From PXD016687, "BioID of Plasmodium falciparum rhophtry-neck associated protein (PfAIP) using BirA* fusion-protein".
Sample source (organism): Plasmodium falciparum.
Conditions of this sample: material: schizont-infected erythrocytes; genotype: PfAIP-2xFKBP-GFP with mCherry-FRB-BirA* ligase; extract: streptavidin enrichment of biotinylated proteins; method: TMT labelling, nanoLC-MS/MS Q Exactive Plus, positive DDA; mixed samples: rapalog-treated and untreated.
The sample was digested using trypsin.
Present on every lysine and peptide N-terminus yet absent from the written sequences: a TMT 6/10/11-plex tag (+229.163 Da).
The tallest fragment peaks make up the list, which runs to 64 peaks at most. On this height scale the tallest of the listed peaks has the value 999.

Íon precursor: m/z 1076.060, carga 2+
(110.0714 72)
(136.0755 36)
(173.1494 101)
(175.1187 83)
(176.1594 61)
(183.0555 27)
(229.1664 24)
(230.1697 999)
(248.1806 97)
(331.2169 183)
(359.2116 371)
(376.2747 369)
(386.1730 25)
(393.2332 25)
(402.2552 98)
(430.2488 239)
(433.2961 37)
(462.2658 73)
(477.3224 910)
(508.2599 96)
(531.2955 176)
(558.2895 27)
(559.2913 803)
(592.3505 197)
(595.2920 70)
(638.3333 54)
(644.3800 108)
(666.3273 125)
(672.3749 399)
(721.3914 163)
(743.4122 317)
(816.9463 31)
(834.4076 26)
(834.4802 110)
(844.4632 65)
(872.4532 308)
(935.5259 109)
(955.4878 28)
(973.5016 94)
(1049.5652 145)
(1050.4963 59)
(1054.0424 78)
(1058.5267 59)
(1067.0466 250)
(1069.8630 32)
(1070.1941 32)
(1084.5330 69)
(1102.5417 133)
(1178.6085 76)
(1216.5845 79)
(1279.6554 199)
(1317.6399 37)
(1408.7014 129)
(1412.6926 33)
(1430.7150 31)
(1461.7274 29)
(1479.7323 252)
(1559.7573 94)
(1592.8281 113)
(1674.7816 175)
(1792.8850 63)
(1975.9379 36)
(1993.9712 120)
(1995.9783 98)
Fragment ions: {"y1+": 376.2747, "y2+": 477.3224, "y3+": 592.3505, "y4+": 721.3914, "y5+": 834.4802, "y6+": 935.5259, "y7+": 1049.5652, "y8+": 1178.6085, "y9+": 1279.6554, "y10+": 1408.7014, "y11+": 1479.7323, "y12+": 1592.8281, "y14+": 1792.8850, "b1+": 359.2116, "b2+": 430.2488, "b3+": 559.2913, "b4+": 672.3749, "b5+": 743.4122, "b6+": 872.4532, "b7+": 973.5016, "b8+": 1102.5417, "b9+": 1216.5845, "b10+": 1317.6399, "b11+": 1430.7150, "b12+": 1559.7573, "b13+": 1674.7816, "y11-H2O+": 1461.7274, "b7-H2O+": 955.4878, "b8-H2O+": 1084.5330, "a1+": 331.2169, "a2+": 402.2552, "a3+": 531.2955, "a4+": 644.3800, "a6+": 844.4632, "precursor-H2O++": 1067.0466, "whole tag": 230.1697}
Proposed peptides:
  EAEIAETENTLEN[Deamidated]TK (prob. 0.99)
Modified residues: deamidation on N13
Theoretical neutral mass: 2150.0996 Da
Share of listed intensity explained: 83%
Cleavages seen: 14 of 14
Source protein: Merozoite surface protein 1 (MSP1, Q8I0U8)
Protein positions: 1118-1132
Precursor neutral mass: 2150.105 Da
Stretches of unproven order: none